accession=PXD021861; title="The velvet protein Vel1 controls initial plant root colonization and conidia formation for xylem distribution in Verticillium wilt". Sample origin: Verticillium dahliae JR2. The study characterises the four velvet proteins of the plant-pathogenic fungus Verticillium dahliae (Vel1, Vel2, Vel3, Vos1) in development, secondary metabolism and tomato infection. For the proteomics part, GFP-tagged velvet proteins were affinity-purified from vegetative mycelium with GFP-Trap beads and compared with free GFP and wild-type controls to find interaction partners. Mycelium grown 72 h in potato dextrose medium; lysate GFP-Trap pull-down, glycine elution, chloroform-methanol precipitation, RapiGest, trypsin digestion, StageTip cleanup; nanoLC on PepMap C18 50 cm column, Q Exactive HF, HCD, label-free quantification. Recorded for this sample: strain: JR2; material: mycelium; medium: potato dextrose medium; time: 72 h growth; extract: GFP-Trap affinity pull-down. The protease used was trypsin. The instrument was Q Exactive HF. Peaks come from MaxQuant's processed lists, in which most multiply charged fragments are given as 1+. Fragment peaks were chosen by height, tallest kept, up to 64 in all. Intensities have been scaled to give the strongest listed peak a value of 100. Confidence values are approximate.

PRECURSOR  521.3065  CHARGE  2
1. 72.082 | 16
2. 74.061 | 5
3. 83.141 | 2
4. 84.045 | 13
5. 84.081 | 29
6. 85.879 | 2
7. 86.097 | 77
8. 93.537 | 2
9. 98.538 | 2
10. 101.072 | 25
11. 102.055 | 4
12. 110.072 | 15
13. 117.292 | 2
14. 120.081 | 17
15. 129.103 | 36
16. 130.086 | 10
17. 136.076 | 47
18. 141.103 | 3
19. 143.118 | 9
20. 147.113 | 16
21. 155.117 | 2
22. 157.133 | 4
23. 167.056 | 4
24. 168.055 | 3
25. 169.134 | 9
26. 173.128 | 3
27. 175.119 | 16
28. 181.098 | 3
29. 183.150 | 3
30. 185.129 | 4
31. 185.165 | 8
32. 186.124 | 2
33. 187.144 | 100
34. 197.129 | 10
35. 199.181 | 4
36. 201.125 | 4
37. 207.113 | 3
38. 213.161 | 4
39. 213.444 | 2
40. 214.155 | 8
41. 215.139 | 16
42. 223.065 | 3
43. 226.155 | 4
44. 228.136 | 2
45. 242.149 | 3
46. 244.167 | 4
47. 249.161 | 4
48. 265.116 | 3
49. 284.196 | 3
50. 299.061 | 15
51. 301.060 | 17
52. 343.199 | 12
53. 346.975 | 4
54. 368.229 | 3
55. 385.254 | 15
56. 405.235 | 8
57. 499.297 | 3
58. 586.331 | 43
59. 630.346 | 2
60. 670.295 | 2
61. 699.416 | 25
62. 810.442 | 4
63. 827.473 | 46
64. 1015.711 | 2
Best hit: TIQISNPLR [0.99]
Modifications: none | Calculated mass: 1040.5978 Da | Intensity explained: 57% | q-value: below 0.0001 | From protein: Tyrosinase copper-binding domain-containing protein (BJF96_g8120, A0A2J8BUT4) | Measured neutral mass: 1040.598 Da | Order not shown by the fragments: T1-I2, P7-L8
Ion assignments:
ion	m/z
a1	74.061
Q-NH3 immonium	84.045
L/I immonium	86.097
Q immonium	101.072
internal IS-CO	173.128
y1	175.119
a2	187.144
b2-H2O	197.129
internal IS	201.125
internal IQ-CO	214.155
b2	215.139
internal IQ	242.149
b3	343.199
y3-NH3	368.229
y3	385.254
y7-H2O²⁺	405.235
y4	499.297
y5	586.331
y6	699.416
y7-NH3	810.442
y7	827.473